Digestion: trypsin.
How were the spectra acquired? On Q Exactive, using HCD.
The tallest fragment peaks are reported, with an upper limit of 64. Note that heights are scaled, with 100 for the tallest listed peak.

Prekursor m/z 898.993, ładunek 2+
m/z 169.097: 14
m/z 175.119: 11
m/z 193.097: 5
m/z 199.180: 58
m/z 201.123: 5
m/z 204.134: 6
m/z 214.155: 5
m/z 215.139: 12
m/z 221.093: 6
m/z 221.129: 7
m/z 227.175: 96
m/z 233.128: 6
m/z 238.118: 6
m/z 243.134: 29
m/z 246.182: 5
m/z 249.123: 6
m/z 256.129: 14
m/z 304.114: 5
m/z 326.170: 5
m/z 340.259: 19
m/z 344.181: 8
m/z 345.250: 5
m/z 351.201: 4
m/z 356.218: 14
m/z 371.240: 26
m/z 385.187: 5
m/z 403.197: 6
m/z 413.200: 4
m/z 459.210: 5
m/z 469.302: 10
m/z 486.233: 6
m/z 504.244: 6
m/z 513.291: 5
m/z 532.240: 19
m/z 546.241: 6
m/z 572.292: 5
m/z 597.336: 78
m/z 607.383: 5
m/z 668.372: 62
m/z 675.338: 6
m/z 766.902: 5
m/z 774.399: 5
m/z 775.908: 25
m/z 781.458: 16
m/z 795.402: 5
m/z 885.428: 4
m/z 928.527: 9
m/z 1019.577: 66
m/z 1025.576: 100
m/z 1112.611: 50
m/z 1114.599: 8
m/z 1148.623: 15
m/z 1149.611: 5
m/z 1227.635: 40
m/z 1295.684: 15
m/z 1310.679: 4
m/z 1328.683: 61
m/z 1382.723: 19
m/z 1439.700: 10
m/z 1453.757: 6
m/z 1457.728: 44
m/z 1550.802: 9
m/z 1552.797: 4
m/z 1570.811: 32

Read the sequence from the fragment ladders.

Precursor m/z 898.993 at 2+ works out to 1795.971 Da neutral mass.

The y-ion series, read from the C-terminus, with a start of 19.018 (water plus a proton):
y1 175.119: +156.101 = R
y3 371.240: +196.121 = possibly P + V (order not shown)
y5 597.336: +226.096 = possibly E + P (order not shown)
y6 668.372: +71.036 = A
y7 781.458: +113.086 = L/I
y8 928.527: +147.069 = F
y9 1025.576: +97.049 = P
y10 1112.611: +87.035 = S
y11 1227.635: +115.024 = D
y12 1328.683: +101.048 = T
y13 1457.728: +129.045 = E
y14 1570.811: +113.083 = L/I
Step from the last y ion to MH+: 226.17 = possibly L/I + L/I

b-ion ladder, read starting at the N-terminus, from a single proton (1.007):
b2 227.175: +226.168 = possibly L/I + L/I
b3 340.259: +113.084 = L/I
b4 469.302: +129.043 = E

Reading, N- to C-terminus: (226.168 Da)LETDSPFLA(226.096 Da)(196.121 Da)R (unresolved stretches are given as masses). L is written for L/I.

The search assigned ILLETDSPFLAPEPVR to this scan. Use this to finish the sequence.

226.168 Da is IL, whose residues add up to 226.168.
226.096 Da is PE, whose residues add up to 226.095.
196.121 Da is PV, whose residues add up to 196.121.
Peptide mass: 1795.972 Da (calculated).

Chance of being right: 99%
Annotated peaks:
* 169.10 = int. AP
* 175.12 = y1+
* 199.18 = a2+
* 215.14 = int. LE-CO
* 227.18 = b2+
* 243.13 = int. LE
* 304.11 = int. TDS
* 326.17 = int. EPV
* 340.26 = b3+
* 344.18 = int. LET
* 356.22 = int. LLE
* 371.24 = y3+
* 459.21 = int. LETD
* 469.30 = b4+
* 513.29 = y9++
* 597.34 = y5+
* 668.37 = y6+
* 781.46 = y7+
* 928.53 = y8+
* 1025.58 = y9+
* 1112.61 = y10+
* 1227.64 = y11+
* 1310.68 = y12-H2O+
* 1328.68 = y12+
* 1457.73 = y13+
* 1552.80 = y14-H2O+
* 1570.81 = y14+
Probable co-eluting peptide: FTPASFEPSIDYVVVK [z=2] - y2+ 246.18, b2+ 249.12, y3+ 345.25, b5+ 504.24, y5+ 607.38, y9+ 1019.58, y10+ 1148.62, y11+ 1295.68, y12+ 1382.72, y13+ 1453.76, y14+ 1550.80